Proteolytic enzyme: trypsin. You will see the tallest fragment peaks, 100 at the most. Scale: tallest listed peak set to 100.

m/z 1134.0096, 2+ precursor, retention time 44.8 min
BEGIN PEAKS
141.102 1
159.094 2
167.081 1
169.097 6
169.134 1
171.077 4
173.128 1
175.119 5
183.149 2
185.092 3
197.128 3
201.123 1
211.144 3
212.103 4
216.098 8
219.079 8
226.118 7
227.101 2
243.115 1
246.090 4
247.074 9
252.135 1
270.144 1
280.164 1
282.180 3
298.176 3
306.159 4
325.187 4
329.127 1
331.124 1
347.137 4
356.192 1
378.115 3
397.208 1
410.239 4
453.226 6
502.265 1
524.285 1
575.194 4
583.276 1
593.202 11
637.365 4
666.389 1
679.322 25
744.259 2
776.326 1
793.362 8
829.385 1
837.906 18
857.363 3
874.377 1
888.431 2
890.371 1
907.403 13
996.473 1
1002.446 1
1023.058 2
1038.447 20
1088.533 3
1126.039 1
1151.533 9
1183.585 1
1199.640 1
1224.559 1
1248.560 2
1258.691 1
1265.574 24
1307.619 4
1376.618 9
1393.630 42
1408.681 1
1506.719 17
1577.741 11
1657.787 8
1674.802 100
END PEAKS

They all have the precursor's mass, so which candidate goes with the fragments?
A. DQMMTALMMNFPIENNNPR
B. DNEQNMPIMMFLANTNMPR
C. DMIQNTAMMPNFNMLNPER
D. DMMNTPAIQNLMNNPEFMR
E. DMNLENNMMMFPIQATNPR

D.

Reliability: near certain
Peak identities:
  141.102 internal PA-28
  169.097 internal PA
  175.119 y1
  212.103 internal NP
  216.098 internal NT
  219.079 a2
  227.101 internal PE
  246.090 internal MN
  247.074 b2
  252.135 internal TPA-18
  270.144 internal TPA
  282.180 internal PAI
  306.159 y2
  329.127 internal MNT-18
  347.137 internal MNT
  356.192 internal IQN
  378.115 b3
  410.239 internal PAIQ
  453.226 y3
  524.285 internal PAIQN
  575.194 b5-18
  593.202 b5
  637.365 internal PAIQNL
  679.322 y5
  793.362 y6
  829.385 y14-17^2
  837.906 y14^2
  874.377 b8
  888.431 y15^2
  907.403 y7
  1038.447 y8
  1151.533 y9
  1265.574 y10
  1393.630 y11
  1506.719 y12
  1577.741 y13
  1657.787 y14-17
  1674.802 y14